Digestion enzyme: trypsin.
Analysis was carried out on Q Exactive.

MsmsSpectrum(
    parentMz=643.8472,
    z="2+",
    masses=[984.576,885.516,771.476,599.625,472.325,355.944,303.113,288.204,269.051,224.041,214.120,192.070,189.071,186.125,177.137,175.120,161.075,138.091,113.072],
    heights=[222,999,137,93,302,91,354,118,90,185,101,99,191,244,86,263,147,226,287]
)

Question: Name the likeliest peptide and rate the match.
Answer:
  GMNVNEAVALIR, 99%

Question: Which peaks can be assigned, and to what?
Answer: 885.516 y8 | 303.113 b3 | 472.325 y4 | 175.120 y1 | 186.125 internal NV-28 | 984.576 y9 | 189.071 b2 | 161.075 a2 | 771.476 y7 | 288.204 y2 | 214.120 internal NV

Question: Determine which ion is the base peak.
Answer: The peak at m/z 885.516 is the ion y8, which here means the last 8 residues (NEAVALIR), charge 1+.